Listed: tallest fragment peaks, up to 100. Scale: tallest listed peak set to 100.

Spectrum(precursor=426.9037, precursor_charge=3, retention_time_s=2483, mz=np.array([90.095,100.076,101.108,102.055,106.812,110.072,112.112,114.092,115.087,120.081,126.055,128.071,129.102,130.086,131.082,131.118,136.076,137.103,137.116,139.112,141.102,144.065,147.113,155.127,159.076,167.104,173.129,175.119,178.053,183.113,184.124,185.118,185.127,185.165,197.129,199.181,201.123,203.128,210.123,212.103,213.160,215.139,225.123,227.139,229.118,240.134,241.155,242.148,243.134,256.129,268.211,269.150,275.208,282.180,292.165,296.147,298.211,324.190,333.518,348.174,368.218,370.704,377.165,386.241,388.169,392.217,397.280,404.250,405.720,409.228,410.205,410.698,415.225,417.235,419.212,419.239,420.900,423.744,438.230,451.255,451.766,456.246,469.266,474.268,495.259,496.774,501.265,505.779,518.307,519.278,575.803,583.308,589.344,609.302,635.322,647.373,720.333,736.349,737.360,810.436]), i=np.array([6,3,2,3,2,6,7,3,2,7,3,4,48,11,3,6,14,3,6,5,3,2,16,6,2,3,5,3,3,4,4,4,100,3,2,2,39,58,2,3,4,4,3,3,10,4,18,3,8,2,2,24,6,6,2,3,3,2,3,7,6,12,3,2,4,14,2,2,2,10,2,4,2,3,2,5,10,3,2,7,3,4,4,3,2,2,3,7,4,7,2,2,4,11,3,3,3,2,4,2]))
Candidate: (+26)-IEVTYKDEKK, probability 0.75
Peaks accounted for: 129.102 = y(1)-H2O, 269.150 = b(2), 241.155 = a(2), 147.113 = y(1), 136.076 = Imm-Y, 130.086 = y(1)-NH3, 420.900 = precursor-H2O(3+), 519.278 = y(4), 505.779 = y(8)(2+), 112.112 = a(1), 451.255 = b(4)-H2O, 368.218 = b(3), 275.208 = y(2), 469.266 = b(4), 456.246 = y(7)(2+), 501.265 = y(4)-H2O, 647.373 = y(5), 102.055 = Imm-E, 404.250 = y(3), 405.720 = y(6)(2+), 324.190 = y(5)(2+), 386.241 = y(3)-H2O, 438.230 = b(7)(2+), 101.108 = Imm-K, 496.774 = y(8)-H2O(2+), 810.436 = y(6)

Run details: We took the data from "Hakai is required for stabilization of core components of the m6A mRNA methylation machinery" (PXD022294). Organism(s): Drosophila melanogaster. Recorded for this sample: strain: S2R+; material: cells; silac mix: Hakai knockdown (heavy) vs lacZ control knockdown (light), forward. The enzyme used for digestion was trypsin. Fragmentation by HCD; spectra measured on Q Exactive Plus.